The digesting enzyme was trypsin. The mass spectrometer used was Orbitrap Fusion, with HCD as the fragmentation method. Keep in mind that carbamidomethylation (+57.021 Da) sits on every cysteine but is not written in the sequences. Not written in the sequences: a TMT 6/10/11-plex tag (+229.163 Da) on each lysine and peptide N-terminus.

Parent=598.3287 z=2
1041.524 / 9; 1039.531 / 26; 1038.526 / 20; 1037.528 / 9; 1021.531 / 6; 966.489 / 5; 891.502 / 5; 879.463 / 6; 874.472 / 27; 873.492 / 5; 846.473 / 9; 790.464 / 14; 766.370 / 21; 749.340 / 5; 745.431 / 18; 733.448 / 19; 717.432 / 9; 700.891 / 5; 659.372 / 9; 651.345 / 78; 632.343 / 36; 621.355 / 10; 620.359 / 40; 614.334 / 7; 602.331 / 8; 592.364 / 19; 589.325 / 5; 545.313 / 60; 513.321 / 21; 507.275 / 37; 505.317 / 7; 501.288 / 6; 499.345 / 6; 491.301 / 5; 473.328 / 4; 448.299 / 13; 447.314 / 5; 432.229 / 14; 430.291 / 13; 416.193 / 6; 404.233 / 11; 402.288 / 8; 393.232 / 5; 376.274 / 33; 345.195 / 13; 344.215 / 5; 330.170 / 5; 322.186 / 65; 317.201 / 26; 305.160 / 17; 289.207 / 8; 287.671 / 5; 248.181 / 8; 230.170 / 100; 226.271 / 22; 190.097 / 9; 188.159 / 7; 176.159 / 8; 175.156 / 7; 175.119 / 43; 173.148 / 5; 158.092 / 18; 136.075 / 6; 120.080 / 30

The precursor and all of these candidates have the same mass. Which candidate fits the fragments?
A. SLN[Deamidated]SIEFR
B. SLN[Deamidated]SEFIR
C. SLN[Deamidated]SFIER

Option A.

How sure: near certain
Fragment annotation:
| m/z | ion |
|---|---|
| 120.080 | immonium F |
| 158.092 | y1-NH3 |
| 175.119 | y1 |
| 230.170 | tag ion |
| 289.207 | a1 |
| 305.160 | y2-NH3 |
| 317.201 | b1 |
| 322.186 | y2 |
| 402.288 | a2 |
| 430.291 | b2 |
| 545.313 | b3 |
| 589.325 | precursor-H2O++ |
| 614.334 | b4-H2O |
| 632.343 | b4 |
| 651.345 | y5 |
| 717.432 | a5 |
| 745.431 | b5 |
| 749.340 | y6-NH3 |
| 766.370 | y6 |
| 846.473 | a6 |
| 874.472 | b6 |
| 879.463 | y7 |
| 1021.531 | b7 |